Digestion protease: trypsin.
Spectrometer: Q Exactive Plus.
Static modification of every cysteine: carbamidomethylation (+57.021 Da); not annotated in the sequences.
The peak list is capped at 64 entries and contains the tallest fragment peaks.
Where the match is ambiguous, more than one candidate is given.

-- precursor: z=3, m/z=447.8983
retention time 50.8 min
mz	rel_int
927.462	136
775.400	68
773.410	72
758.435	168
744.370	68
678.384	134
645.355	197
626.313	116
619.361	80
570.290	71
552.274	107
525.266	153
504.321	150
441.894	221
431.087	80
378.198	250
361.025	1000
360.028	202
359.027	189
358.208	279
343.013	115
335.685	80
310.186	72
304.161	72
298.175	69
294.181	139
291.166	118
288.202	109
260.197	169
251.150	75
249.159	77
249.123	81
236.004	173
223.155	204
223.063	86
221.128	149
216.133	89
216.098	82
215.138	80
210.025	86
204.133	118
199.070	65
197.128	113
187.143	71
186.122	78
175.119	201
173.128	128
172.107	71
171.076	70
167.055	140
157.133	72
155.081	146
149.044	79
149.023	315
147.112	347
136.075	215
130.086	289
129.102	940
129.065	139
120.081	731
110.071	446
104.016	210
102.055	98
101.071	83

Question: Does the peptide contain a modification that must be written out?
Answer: The answer is no.

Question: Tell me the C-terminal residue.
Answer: K (lysine).

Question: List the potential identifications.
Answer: QASKPGFTFSSGK
Assignment confidence: 98%

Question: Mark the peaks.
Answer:
129.102,y1-18
120.081,immonium F
147.112,y1
130.086,y1-17
378.198,y4
441.894,precursor-18^3
525.266,y5
927.462,y9
291.166,y3
204.133,y2
626.313,y6
552.274,b6-17
101.071,a1
186.122,y2-18
172.107,a2